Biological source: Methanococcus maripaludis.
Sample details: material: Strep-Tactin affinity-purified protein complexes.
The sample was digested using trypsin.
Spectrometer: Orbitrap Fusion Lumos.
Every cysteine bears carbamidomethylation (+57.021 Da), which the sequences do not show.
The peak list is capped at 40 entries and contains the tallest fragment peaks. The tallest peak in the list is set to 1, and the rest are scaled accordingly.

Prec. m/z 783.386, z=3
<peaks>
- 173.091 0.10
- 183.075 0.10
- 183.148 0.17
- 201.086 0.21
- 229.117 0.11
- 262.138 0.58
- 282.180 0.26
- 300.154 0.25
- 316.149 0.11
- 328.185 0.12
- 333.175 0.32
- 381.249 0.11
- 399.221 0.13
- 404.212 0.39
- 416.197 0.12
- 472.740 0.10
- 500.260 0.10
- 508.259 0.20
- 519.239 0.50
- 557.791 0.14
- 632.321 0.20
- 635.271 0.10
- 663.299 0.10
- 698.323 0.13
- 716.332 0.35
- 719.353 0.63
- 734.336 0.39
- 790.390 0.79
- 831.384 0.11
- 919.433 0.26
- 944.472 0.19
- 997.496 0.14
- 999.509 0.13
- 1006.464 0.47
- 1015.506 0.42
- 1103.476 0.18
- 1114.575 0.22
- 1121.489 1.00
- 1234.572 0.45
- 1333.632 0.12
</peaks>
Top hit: EAVVM(+31.99)TAPIAVLDSEASLDAADK
Confidence: strong
Chemical formula: C99H166N24O39S
Monoisotopic mass: 2347.1465 Da
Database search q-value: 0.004
Neutral mass: 2347.136 Da
Fragment ions: 1121.49 -> y11; 790.39 -> y8; 719.35 -> y7; 262.14 -> y2; 519.24 -> y5; 1006.46 -> y10; 1234.57 -> y12; 1015.51 -> b10; 734.34 -> b7; 404.21 -> y4; 333.18 -> y3; 919.43 -> y9; 282.18 -> int. API; 300.15 -> b3; 1114.58 -> b11; 201.09 -> b2; 632.32 -> y6; 944.47 -> b9; 1103.48 -> y11-H2O; 997.50 -> b10-H2O; 399.22 -> b4; 1333.63 -> y13; 328.19 -> int. VLD; 381.25 -> int. PIAV; 316.15 -> y3-NH3; 831.38 -> b8; 229.12 -> int. LD; 173.09 -> a2; 183.08 -> b2-H2O; 663.30 -> b6